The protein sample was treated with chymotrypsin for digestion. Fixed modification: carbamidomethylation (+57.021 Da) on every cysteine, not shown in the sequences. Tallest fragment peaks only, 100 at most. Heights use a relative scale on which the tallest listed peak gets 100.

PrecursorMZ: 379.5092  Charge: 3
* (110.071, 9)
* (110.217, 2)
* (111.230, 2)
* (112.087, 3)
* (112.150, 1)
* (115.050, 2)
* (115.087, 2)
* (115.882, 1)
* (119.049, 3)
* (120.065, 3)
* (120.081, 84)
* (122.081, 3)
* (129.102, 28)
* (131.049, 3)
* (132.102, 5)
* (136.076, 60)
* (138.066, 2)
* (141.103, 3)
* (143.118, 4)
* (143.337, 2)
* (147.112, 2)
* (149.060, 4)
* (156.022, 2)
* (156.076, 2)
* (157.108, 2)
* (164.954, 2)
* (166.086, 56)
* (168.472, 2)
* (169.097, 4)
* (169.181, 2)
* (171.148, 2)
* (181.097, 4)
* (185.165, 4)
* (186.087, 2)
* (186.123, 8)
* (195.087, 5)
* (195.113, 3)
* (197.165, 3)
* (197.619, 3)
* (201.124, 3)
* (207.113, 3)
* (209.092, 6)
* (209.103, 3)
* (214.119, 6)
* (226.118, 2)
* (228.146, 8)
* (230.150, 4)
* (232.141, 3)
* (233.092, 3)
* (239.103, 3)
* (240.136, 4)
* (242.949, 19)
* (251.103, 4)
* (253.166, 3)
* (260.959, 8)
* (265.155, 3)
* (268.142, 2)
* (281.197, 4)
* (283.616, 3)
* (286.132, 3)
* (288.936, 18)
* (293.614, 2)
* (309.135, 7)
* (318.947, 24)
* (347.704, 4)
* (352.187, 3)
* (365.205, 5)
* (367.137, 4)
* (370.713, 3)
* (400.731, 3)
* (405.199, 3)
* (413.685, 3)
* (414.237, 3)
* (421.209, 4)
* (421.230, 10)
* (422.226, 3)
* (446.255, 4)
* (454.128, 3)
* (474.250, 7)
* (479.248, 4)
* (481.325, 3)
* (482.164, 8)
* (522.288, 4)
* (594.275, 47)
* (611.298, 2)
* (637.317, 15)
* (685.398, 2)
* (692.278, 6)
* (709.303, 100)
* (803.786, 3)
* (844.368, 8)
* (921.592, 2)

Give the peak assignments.
166.086 y1 +F, 265.155 y2 +V, 228.146 b2 +AR, 365.205 b3 +H, 422.226 b4 +G, 479.248 b5 +G, 594.275 b6 +D, 709.303 b7 +D, 405.199 b4-NH3, 692.278 b7-NH3, 115.050 internal GG, 195.087 internal HG, 367.137 internal HGGD, 110.071 imm H, 112.087 imm R-NH3, 120.081 imm F, 136.076 imm Y

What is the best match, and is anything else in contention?
ARHGGDDYVF 99%

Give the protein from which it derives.
Cytochrome c domain-containing protein (cyc-1, Q18853), residues 155 to 164.

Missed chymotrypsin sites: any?
The enzyme failed to cut after Y8, giving a count of 1.